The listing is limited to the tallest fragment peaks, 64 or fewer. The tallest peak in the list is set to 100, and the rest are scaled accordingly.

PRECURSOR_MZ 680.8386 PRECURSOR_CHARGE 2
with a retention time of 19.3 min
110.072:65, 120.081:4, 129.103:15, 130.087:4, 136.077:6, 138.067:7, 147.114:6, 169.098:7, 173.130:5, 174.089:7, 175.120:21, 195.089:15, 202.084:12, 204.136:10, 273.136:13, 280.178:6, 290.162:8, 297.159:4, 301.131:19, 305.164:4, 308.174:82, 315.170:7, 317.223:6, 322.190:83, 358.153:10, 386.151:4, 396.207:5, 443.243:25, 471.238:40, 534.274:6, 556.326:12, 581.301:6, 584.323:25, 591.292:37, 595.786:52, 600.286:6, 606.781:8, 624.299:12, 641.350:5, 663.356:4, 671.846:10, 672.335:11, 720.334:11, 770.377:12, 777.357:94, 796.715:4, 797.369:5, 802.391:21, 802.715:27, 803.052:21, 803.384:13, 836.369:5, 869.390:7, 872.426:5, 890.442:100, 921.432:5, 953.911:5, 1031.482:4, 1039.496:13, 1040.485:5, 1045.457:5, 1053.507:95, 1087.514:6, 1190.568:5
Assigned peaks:
890.442  y8+
1053.507  y9+
777.357  y7+
322.190  y2+
308.174  b3+
110.072  imm H
595.786  y10++
471.238  b4+
591.292  y5+
443.243  a4+
584.323  b5+
175.120  y1+
301.131  HY internal
195.089  GH internal
273.136  HY-CO internal
1039.496  b10+
556.326  a5+
624.299  y11++
720.334  y6+
358.153  GHY internal
290.162  b3-H2O+
136.077  imm Y
280.178  a3+
534.274  y4+
641.350  b6+
1190.568  y10+
872.426  y8-H2O+
120.081  imm F
305.164  y2-NH3+
Top candidate: LGHYLGEGPDFR
Estimated confidence: firm
Mods: none; Molecular formula: C62H89N17O18; Mass error: +4.0 ppm; Matched intensity: 75%; Source protein: Bifunctional NAD(P)H-hydrate repair enzyme (nnrE, A0A8S0Y2D9); Observed mass: 1359.663 Da

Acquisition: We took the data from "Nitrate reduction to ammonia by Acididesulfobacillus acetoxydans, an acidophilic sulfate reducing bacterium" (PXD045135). The sample was prepared from Acididesulfobacillus acetoxydans. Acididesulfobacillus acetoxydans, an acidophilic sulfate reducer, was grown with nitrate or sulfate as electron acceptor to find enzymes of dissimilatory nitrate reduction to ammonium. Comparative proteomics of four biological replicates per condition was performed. Experimental condition: strain: DSM 29876; material: cells; medium: anoxic basal medium with glycerol and yeast extract; time: mid-exponential phase; treatment: nitrate as electron acceptor (20 mM nitrate). The sample was digested using trypsin. Instrument and fragmentation method: Orbitrap Exploris 480, HCD.